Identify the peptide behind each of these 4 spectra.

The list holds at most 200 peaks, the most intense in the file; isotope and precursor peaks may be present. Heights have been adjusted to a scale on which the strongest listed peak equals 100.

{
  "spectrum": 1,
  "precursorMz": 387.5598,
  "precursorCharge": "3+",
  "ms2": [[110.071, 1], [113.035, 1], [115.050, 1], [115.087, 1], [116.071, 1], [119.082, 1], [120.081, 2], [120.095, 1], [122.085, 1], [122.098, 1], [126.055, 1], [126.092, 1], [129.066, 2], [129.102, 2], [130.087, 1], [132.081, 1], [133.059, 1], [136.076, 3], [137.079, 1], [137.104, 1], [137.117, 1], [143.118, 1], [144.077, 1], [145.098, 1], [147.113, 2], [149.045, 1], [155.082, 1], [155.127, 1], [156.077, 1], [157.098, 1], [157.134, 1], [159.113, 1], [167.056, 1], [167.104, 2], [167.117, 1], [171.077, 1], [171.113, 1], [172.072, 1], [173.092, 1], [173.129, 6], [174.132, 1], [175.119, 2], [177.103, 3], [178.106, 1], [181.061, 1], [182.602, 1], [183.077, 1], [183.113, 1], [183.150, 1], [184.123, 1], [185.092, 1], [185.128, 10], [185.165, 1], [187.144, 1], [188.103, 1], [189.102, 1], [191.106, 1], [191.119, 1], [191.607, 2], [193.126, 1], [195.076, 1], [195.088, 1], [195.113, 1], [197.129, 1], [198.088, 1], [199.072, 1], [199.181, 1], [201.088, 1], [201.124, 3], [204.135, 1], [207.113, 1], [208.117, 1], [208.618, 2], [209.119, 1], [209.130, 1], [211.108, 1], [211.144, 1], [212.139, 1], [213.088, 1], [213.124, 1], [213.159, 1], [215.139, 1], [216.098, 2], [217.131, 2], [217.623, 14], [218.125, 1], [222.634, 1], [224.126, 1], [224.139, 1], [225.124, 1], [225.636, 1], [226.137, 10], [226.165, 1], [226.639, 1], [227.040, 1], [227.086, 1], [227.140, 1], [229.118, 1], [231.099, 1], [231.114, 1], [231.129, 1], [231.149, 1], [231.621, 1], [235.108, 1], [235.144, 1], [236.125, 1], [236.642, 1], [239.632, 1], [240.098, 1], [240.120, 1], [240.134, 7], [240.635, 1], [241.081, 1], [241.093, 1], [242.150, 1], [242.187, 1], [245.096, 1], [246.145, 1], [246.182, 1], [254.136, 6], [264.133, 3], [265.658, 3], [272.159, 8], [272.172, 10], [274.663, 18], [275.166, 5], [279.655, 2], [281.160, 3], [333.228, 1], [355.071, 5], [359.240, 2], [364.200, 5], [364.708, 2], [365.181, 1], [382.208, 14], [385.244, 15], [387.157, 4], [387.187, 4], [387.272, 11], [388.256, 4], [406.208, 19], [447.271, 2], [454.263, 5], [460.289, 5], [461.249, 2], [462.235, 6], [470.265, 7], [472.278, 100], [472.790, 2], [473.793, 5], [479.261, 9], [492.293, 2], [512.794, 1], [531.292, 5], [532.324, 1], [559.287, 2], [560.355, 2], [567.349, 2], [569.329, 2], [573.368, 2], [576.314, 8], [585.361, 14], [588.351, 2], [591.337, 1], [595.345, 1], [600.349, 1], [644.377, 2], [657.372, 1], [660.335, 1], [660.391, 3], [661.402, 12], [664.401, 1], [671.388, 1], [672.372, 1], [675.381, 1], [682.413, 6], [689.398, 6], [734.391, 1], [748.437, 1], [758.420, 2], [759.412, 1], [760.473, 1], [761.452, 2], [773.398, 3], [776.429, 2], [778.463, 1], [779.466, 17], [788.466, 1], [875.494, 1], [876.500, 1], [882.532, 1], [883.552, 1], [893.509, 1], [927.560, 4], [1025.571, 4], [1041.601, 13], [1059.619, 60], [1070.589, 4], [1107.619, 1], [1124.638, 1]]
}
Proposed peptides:
#1 TNR(+10)PPLSLSR(+10)	99%
From protein: Large ribosomal subunit protein eL18 (RPL18, Q07020)
Location: 56-65
Precursor neutral mass: 1159.658 Da
Fragment assignments:
y1-H2O 167.117
int LS-CO 173.129
int LS-CO+i 174.132
b3-H2O(2+) 182.602
int LS-H2O 183.113
int PL-CO 183.150
y1 185.128
a2 188.103
b3(2+) 191.607
y3(2+) 193.126
int PP 195.113
b2-H2O 198.088
b2-NH3 199.072
int LS 201.124
int PL 211.144
b2 216.098
b4-H2O(2+) 231.129
b4-NH3(2+) 231.621
y4(2+) 236.642
b4(2+) 240.134
b4(2+)+i 240.635
y2 272.159
b5-H2O(2+) 279.655
int NR(+10) 281.160
b3-H2O 364.200
b3-NH3 365.181
b3 382.208
y3 385.244
y4-H2O 454.263
b4-H2O 461.249
b4-NH3 462.235
y4 472.278
b4 479.261
b5-NH3 559.287
y5-H2O 567.349
b5 576.314
y5 585.361
int PPLSLS 595.345
a6 661.402
y6-H2O 664.401
b6-H2O 671.388
b6-NH3 672.372
y6 682.413
b6 689.398
a7 748.437
b7-H2O 758.420
y7-H2O 761.452
b7 776.429
y7 779.466
y8-H2O 927.560
y9-H2O 1041.601
y9 1059.619

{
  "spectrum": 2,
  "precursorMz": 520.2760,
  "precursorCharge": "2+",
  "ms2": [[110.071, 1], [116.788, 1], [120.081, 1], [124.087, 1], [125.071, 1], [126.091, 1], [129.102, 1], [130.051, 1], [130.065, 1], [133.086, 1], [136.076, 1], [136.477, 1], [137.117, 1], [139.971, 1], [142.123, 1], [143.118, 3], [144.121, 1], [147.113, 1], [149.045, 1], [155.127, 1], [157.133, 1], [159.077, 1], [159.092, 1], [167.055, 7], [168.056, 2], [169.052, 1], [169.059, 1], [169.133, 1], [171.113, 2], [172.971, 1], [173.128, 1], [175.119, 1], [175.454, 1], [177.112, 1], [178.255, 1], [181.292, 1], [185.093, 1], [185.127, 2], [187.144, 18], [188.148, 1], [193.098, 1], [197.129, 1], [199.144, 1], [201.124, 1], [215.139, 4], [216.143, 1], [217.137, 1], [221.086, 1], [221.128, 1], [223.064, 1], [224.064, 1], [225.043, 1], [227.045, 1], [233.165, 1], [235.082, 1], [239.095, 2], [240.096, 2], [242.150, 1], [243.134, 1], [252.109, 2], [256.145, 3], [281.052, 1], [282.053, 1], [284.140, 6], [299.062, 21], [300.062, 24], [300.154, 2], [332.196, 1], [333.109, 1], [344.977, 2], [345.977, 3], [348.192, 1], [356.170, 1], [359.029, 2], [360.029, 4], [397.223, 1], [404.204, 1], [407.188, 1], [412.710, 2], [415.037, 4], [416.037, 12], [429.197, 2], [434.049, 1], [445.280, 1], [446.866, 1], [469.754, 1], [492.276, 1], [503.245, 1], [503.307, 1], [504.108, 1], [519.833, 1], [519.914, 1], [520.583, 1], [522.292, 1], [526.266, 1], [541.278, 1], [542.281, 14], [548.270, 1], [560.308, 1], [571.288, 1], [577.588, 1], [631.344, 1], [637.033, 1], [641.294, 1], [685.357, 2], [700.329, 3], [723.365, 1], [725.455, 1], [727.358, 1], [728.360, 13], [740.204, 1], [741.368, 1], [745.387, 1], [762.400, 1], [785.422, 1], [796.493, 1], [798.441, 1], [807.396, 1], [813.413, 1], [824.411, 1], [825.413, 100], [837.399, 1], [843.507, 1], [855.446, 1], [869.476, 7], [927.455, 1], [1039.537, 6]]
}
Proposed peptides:
#1 TIPWLEDR(+10)	99%
From protein: Alpha-actinin-4 (ACTN4, O43707)
Location: 312-319
Precursor neutral mass: 1038.537 Da
Fragment assignments:
immonium W 159.092
y1 185.127
a2 187.144
a2+i 188.148
b2-H2O 197.129
b2 215.139
b2+i 216.143
int LE 243.134
int PW-CO 256.145
int PW 284.140
y2 300.154
y5-NH3(2+) 356.170
int IPW 397.223
y6-H2O(2+) 404.204
y3 429.197
y7(2+) 469.754
int PWLE 526.266
y4 542.281
int PWLED 641.294
y5 728.360
y6-H2O 807.396
y6 825.413

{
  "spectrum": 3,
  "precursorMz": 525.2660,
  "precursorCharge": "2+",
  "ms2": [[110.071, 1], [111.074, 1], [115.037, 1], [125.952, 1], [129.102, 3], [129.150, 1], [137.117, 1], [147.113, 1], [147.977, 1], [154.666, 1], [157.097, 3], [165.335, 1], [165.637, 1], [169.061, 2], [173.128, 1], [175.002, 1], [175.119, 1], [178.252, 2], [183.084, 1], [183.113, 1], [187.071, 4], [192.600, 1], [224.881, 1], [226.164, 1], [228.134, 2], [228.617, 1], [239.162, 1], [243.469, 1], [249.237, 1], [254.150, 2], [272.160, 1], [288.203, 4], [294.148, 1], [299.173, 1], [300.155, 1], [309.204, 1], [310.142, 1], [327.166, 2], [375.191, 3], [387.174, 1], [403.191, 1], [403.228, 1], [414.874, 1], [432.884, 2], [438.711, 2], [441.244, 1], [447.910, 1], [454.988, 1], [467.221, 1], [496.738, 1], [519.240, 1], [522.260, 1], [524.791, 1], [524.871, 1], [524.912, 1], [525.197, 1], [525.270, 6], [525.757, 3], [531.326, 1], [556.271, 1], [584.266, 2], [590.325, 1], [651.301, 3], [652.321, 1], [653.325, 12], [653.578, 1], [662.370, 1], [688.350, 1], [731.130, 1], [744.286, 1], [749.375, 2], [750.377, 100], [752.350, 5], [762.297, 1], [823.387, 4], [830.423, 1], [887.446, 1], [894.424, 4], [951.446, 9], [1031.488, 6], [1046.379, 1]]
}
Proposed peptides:
#1 EGIPPDQQR(+10)	99%
Precursor neutral mass: 1048.517 Da
Fragment assignments:
b2-H2O 169.061
b2 187.071
a3 272.160
b3 300.155
int PPD 310.142
y5(2+) 327.166
y3 441.244
p(2+) 525.270
y4 556.271
y5 653.325
y6 750.377

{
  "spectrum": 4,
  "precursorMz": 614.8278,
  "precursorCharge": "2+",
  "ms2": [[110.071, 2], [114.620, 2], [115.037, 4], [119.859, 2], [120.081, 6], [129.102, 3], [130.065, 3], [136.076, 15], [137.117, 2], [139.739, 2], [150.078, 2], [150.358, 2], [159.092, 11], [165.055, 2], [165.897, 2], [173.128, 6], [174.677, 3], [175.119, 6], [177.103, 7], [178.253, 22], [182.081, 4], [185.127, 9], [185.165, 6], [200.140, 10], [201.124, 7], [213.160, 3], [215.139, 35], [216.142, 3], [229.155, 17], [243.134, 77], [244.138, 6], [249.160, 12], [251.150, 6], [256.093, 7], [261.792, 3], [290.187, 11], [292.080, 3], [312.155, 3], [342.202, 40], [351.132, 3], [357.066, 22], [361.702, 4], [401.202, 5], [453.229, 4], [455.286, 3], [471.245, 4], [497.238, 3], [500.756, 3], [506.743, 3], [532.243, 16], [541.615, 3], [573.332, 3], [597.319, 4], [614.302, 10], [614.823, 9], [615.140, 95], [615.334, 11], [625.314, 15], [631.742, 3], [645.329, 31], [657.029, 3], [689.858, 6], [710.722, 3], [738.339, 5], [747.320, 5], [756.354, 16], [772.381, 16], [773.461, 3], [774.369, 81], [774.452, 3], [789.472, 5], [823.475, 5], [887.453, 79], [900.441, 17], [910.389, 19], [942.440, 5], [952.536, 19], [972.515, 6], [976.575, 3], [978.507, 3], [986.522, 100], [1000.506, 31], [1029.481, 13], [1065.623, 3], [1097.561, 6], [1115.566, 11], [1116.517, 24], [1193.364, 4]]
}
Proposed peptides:
#1 IEVIEIMTDR(+10)	99%
Precursor neutral mass: 1227.641 Da
Fragment assignments:
y1 185.127
int VI-CO 185.165
int VI 213.160
a2 215.139
a2+i 216.142
b2 243.134
b2+i 244.138
b3 342.202
y3 401.202
b4 455.286
int EVIE 471.245
y4 532.243
y5 645.329
y6-H2O 756.354
y6 774.369
y7 887.453
y8 986.522
y9-H2O 1097.561
y9 1115.566

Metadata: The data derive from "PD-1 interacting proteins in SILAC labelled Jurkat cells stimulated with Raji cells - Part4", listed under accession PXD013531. Sampled organism(s): Homo sapiens. Proteolysis was carried out with trypsin. Tandem mass spectra were obtained on Orbitrap Fusion Lumos. Charge deconvolution was applied to those fragments whose charge was readable.